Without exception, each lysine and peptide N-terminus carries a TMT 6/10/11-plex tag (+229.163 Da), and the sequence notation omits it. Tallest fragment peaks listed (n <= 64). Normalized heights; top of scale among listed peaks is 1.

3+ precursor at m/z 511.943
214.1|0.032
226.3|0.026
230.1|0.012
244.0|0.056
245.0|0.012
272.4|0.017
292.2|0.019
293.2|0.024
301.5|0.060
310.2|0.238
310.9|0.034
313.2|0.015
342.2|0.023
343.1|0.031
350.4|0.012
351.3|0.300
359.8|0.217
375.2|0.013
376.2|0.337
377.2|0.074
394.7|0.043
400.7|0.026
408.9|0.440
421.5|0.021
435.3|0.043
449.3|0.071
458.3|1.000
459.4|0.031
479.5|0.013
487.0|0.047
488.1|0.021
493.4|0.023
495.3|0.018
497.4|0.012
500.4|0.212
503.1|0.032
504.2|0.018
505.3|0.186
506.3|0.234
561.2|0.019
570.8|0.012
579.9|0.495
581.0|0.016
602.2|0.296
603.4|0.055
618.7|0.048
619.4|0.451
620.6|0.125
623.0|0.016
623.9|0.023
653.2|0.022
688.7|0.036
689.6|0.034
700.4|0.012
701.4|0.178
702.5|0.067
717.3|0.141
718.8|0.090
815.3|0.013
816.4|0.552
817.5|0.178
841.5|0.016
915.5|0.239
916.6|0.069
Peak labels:
376.2: y1+ +K
505.3: y2+ +E
619.4: y3+ +N
310.2: y3++
602.2: b4+
717.3: b5+ +D
816.4: b6+ +V
408.9: b6++
915.5: b7+ +V
458.3: b7++
579.9: b9++ +NE
701.4: y4-NH3+
449.3: b7-H2O++
377.2: y1+ iso1
603.4: b4+ iso1
620.6: y3+ iso1
702.5: y4-NH3+ iso1
916.6: b7+ iso1
Candidates: {"EADGDVVNEK": "almost certain, 99%"}
PTMs: only the fixed ones; Formula: C59[13C]8H110N14[15N]2O24; Theoretical neutral mass: 1532.8088 Da; Matched intensity: 69%; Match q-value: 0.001; Source protein: Arginine/serine-rich protein PNISR (PNISR, Q8TF01); Taxon: Homo sapiens; Neutral mass: 1532.807 Da

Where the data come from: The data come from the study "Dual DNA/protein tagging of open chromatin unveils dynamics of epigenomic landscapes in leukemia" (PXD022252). Source organism: Homo sapiens. Conditions of this sample: material: nuclear lysate; extract: streptavidin enrichment of biotin-tagged chromatin proteins. Peptides were generated by digestion with trypsin. MS2 spectra: CID, acquired on LTQ Orbitrap. Low-resolution MS/MS; allow 0.5 m/z on fragment masses.